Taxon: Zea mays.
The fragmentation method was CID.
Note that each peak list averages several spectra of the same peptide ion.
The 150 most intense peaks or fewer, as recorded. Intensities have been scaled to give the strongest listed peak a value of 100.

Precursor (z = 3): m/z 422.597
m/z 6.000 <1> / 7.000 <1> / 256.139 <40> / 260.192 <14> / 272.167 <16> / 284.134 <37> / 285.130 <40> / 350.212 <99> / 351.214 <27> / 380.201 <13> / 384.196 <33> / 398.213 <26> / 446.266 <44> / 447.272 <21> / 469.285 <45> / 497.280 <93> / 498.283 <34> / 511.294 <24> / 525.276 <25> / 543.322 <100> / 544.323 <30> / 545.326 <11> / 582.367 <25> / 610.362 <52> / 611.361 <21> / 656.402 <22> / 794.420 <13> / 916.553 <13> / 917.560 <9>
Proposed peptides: {"IVHFLLPWLK": 0.99}
PTMs: none
Chemical formula: C66H100N14O11
Monoisotopic mass: 1264.7696 Da
Intensity explained: 94%
Cleavages seen: 6 of 9
Residues whose order the peaks leave open: I1-H3, L9-K10
Explained peaks: 256.139 = internal PW-CO | 260.192 = y2 | 272.167 = y4²⁺ | 284.134 = internal PW | 285.130 = internal HF | 350.212 = b3 | 351.214 = b3 isotope | 384.196 = internal VHF | 398.213 = internal HFL | 446.266 = y3 | 447.272 = y3 isotope | 469.285 = a4 | 497.280 = b4 | 498.283 = b4 isotope | 511.294 = internal HFLL | 543.322 = y4 | 544.323 = y4 isotope | 545.326 = y4 2nd isotope | 582.367 = a5 | 610.362 = b5 | 611.361 = b5 isotope | 656.402 = y5 | 916.553 = y7 | 917.560 = y7 isotope